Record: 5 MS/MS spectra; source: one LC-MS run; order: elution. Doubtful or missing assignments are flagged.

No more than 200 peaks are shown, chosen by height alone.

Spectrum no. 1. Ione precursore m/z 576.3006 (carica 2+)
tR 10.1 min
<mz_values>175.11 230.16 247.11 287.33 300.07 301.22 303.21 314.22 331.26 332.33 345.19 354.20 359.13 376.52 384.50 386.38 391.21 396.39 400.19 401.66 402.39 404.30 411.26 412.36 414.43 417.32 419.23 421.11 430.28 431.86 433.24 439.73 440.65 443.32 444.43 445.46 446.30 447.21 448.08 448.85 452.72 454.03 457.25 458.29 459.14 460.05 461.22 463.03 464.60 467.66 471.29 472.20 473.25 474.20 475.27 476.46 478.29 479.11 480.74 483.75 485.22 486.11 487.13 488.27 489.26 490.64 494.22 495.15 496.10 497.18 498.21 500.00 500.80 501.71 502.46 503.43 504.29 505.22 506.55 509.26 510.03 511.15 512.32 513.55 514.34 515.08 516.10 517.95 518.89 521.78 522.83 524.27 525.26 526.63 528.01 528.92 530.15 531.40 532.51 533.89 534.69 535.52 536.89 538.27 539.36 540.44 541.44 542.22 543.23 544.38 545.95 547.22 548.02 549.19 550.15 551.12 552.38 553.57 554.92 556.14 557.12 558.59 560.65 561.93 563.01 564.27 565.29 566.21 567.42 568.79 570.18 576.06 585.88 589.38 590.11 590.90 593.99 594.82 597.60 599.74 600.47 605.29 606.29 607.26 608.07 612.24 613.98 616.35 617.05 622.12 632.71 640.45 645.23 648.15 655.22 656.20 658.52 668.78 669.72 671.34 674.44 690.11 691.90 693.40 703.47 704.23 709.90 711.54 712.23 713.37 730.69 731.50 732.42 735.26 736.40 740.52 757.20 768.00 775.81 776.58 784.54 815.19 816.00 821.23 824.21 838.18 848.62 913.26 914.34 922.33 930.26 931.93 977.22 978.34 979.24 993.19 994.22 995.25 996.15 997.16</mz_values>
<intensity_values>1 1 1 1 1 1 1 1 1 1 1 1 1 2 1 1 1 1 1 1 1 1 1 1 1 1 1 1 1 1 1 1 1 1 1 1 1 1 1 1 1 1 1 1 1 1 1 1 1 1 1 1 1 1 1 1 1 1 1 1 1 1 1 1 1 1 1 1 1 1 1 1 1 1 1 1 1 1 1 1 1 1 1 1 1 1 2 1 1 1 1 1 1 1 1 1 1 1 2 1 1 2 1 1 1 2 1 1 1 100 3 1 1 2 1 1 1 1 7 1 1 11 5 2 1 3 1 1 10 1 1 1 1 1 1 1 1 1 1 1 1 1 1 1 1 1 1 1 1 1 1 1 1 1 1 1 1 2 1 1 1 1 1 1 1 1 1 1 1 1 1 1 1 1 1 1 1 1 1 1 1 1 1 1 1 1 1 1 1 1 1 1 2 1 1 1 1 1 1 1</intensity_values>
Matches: {"[TMT6plex]-TM[Oxidation]QEIER": "fairly high, 85%"}
Elemental formula: C44[13C]4H83N12[15N]O17S
Bond coverage: 1 of 6
Ions assigned: 545.95: y4 | 567.42: p-H2O++

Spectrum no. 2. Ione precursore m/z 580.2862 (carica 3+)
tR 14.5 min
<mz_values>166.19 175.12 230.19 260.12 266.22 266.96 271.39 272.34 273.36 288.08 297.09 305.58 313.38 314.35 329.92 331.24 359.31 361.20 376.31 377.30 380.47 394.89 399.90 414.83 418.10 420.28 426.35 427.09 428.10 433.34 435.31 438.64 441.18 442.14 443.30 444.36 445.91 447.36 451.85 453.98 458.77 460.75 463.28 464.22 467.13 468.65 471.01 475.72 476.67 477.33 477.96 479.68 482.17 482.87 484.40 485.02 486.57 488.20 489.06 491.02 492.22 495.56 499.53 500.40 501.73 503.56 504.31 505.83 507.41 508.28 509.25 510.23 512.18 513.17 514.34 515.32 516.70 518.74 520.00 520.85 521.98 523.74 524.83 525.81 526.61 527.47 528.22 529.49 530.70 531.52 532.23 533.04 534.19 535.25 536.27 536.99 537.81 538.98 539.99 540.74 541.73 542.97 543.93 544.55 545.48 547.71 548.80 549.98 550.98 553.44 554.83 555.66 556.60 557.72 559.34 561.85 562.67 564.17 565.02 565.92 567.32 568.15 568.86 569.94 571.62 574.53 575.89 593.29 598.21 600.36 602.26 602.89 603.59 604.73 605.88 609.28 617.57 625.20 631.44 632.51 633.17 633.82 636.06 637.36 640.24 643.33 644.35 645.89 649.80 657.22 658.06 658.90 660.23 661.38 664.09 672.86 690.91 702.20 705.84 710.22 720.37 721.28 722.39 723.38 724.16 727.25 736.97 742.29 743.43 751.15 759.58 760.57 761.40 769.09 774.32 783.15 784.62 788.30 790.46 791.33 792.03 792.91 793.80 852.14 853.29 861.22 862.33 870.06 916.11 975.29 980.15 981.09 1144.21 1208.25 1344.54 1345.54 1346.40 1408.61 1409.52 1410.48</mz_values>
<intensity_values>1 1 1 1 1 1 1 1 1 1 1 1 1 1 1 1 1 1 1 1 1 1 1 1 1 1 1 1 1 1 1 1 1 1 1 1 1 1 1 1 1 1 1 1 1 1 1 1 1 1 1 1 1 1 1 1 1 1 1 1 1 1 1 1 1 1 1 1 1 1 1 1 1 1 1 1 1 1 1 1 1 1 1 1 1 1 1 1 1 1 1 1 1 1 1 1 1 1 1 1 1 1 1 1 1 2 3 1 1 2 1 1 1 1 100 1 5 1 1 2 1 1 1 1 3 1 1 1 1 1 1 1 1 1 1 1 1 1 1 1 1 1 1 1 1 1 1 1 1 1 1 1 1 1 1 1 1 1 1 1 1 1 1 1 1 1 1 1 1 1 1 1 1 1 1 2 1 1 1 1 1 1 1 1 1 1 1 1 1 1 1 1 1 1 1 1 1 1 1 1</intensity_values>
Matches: {"[TMT6plex]-ESMQM[Oxidation]QVEAERR": "very low, 30%", "[TMT6plex]-ESM[Oxidation]QMQVEAERR": "very low, 30%"}
The peaks do not settle the modification site.
Ions assigned for the leading candidate: 559.34: b3-H2O

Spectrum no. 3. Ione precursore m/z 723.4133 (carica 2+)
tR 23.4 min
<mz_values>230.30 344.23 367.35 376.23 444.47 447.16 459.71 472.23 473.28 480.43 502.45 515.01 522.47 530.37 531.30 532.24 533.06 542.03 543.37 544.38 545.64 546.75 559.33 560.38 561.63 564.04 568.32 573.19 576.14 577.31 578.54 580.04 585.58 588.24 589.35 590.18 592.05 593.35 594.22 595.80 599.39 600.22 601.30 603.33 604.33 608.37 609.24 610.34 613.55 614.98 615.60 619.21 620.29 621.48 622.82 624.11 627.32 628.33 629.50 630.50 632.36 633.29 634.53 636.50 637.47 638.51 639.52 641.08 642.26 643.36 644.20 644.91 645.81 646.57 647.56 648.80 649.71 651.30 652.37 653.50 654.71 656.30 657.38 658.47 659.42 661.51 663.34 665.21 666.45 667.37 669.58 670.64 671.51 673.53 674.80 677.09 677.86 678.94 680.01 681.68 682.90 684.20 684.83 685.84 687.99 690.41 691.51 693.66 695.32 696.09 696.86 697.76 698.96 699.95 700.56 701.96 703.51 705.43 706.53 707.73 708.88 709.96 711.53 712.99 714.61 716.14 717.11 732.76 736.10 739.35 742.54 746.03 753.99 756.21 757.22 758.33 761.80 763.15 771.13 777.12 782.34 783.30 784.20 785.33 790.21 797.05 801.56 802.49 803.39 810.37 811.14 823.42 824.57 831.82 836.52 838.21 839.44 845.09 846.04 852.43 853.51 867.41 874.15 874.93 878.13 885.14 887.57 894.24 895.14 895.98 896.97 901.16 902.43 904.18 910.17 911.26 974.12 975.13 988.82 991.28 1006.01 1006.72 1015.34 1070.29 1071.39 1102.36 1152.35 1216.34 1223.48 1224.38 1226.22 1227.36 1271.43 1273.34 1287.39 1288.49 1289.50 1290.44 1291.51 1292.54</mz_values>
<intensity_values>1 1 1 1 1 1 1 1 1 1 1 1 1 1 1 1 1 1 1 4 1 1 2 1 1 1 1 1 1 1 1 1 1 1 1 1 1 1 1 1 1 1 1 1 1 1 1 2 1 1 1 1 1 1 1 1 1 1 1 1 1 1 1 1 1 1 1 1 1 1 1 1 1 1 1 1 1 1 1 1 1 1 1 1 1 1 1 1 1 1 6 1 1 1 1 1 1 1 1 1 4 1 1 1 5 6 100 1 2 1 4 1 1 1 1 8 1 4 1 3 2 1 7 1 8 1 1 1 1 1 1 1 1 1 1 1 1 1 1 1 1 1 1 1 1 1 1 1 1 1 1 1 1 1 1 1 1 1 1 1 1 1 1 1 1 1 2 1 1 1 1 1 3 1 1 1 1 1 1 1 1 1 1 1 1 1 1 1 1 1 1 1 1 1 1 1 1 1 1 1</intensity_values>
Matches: {"[TMT6plex]-NQSPM[Oxidation]VPAK[TMT6plex]": "fairly high, 90%"}
Elemental formula: C57[13C]8H110N14[15N]2O18S
Bond coverage: 2 of 8
Ions assigned: 544.38: y3 | 559.33: b3 | 560.38: b3 isotope | 714.61: p-H2O++ | 887.57: y6 | 902.43: b6

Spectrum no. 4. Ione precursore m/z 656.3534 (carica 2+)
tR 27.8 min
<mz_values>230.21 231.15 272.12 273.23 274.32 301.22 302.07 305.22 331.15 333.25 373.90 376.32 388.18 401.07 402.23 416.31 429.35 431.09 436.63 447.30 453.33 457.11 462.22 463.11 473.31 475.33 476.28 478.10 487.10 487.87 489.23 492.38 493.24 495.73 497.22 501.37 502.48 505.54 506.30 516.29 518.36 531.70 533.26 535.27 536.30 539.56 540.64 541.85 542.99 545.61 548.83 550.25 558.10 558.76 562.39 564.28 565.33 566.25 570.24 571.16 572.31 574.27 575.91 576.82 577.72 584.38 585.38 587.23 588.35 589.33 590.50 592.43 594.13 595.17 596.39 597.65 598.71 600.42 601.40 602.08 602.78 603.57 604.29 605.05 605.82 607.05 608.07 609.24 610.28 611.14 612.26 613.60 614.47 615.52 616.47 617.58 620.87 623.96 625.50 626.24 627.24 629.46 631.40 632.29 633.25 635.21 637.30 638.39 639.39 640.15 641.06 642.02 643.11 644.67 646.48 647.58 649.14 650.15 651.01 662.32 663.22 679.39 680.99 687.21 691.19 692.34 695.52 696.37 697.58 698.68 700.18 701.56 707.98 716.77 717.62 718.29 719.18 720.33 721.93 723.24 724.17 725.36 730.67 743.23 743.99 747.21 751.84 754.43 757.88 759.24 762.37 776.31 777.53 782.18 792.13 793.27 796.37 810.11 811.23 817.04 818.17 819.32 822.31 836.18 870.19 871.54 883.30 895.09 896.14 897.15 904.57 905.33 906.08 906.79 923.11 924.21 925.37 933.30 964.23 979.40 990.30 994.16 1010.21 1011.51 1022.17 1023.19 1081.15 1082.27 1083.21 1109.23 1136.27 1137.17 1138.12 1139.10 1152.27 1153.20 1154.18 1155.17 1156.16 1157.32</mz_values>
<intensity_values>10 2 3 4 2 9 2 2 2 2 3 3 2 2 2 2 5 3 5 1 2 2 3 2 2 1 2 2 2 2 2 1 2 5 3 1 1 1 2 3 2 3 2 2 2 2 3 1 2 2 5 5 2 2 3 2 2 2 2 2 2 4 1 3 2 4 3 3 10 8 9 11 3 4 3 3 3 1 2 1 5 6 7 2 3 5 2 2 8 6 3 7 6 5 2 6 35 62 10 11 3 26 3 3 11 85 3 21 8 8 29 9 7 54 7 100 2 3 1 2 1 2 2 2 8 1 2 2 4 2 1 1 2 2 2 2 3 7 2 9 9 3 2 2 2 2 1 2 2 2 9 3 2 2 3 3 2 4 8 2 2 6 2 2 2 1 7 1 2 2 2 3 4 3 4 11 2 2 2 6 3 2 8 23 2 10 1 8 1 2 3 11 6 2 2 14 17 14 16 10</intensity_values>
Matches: {"[TMT6plex]-AQYVAGNGFR": "high, 99%"}
Elemental formula: C56[13C]4H91N16[15N]O16
Bond coverage: 5 of 9
Ions assigned: 273.23: a1 | 301.22: b1 | 429.35: b2 | 550.25: y5 | 564.28: a3 | 574.27: b3-H2O | 592.43: b3 | 647.58: p-H2O++ | 691.19: b4 | 692.34: b4 isotope | 720.33: y7 | 762.37: b5 | 1011.51: y9

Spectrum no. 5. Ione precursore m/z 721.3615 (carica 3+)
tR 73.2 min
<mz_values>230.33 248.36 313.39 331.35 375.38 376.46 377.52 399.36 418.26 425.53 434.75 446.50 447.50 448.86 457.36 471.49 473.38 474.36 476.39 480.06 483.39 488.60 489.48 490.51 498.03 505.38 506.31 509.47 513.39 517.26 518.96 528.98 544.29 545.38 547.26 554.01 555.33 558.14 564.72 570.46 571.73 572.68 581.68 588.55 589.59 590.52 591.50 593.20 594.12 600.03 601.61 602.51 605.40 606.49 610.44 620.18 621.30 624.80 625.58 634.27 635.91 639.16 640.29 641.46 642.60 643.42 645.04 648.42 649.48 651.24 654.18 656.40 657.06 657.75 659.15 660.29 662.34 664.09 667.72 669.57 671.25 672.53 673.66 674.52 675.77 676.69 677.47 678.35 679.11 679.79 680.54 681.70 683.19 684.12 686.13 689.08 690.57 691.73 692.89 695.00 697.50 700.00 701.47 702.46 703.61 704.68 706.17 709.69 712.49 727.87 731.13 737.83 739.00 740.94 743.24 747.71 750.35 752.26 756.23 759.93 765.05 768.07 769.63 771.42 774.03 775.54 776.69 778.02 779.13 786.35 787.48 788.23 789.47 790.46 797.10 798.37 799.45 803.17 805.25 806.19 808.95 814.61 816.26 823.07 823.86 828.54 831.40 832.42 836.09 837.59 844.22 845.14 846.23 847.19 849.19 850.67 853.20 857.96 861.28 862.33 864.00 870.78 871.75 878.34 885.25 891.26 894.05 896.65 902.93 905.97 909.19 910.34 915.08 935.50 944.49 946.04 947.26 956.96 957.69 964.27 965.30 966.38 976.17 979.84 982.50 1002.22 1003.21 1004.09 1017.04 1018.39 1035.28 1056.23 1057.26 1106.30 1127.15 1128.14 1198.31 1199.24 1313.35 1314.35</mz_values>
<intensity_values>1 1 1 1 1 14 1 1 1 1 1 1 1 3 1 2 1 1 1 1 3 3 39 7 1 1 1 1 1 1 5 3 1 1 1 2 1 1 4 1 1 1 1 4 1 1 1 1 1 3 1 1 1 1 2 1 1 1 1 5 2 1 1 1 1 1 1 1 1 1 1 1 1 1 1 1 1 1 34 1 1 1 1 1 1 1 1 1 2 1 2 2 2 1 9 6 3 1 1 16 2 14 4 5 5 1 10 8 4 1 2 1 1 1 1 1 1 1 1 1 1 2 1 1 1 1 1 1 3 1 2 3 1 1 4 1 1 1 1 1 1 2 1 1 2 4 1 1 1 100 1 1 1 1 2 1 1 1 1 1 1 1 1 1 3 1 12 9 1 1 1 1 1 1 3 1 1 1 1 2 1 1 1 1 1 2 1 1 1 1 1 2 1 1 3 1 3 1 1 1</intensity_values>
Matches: {"[TMT6plex]-M[Oxidation]EYQVC[Carbamidomethyl]AADM[Oxidation]NVLK[TMT6plex]": "high, 99%"}
Elemental formula: C86[13C]8H154N20[15N]2O29S3
Bond coverage: 6 of 13
Ions assigned: 376.46: y1 | 377.52: y1 isotope | 489.48: y2 | 490.51: y2 isotope | 588.55: y3 | 589.59: y3 isotope | 600.03: b8++ | 634.27: y9++ | 702.46: y4 | 779.13: b11-H2O++ | 788.23: b11++ | 828.54: b12-H2O++ | 837.59: b12++ | 896.65: b5

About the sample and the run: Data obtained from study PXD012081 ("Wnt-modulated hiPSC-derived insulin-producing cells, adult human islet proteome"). organism=Homo sapiens. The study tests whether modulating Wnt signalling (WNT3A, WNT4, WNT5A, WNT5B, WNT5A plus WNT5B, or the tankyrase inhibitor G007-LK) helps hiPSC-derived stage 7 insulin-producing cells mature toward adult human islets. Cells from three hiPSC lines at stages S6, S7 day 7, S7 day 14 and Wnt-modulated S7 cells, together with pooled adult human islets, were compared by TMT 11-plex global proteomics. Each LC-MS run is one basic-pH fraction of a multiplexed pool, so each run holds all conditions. Sample conditions: run type: fraction series; material: hiPSC-derived pancreatic endocrine cells and adult pancreatic islets (mixed in TMT pool); extract: basic pH reversed-phase peptide fraction. Peptides were produced with trypsin as the protease. Mass spectrometer Orbitrap Fusion, fragmentation CID. Fragment m/z values are accurate only to about 0.5.